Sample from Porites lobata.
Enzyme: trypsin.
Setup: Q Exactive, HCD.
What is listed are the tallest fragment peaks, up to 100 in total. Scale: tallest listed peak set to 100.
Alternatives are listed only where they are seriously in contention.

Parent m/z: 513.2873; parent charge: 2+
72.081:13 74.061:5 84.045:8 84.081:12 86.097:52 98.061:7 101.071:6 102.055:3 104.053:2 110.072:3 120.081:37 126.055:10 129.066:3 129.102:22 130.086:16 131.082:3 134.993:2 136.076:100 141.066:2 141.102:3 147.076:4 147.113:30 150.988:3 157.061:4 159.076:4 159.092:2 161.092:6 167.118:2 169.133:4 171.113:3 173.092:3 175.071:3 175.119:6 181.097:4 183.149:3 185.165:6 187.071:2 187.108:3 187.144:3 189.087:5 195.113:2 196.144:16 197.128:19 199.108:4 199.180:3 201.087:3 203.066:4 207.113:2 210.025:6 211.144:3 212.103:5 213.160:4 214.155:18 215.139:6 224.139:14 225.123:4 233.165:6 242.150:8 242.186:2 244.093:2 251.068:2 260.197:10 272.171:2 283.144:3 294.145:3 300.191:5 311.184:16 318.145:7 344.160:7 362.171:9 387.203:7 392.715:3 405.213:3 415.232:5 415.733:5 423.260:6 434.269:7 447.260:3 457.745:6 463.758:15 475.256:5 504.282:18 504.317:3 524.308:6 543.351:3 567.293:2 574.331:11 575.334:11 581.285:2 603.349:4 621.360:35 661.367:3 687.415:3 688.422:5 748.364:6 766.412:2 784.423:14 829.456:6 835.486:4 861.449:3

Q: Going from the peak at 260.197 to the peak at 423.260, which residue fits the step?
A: The spacing comes out at 163.063. That corresponds to tyrosine (Y), residue mass 163.063.

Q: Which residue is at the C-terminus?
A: Lysine, K.

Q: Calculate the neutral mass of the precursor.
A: Using (m/z − 1.00728) × 2, the mass is 1024.560 Da.

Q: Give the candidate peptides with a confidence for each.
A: QLYPTYLK
Conf.: confident, 99%

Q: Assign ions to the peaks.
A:
* 136.076 = imm Y
* 86.097 = imm L/I
* 621.360 = y_5
* 147.113 = y_1
* 129.102 = y_1-H2O
* 504.282 = precursor-H2O²⁺
* 214.155 = a_2
* 130.086 = y_1-NH3
* 311.184 = y_5²⁺
* 224.139 = b_2-H2O
* 784.423 = y_6
* 84.081 = imm K-NH3
* 260.197 = y_2
* 362.171 = internal-YPT
* 84.045 = imm Q-NH3
* 242.150 = b_2
* 387.203 = b_3-H2O
* 344.160 = internal-YPT-H2O
* 524.308 = y_4
* 423.260 = y_3
* 101.071 = a_1
* 748.364 = b_6-H2O
* 475.256 = internal-LYPT
* 74.061 = imm T
* 199.108 = internal-PT
* 181.097 = internal-PT-H2O
* 225.123 = b_2-NH3
* 603.349 = y_5-H2O
* 392.715 = y_6²⁺
* 171.113 = internal-PT-CO
* 861.449 = b_7-H2O
* 405.213 = b_3
* 242.186 = y_2-H2O
* 766.412 = y_6-H2O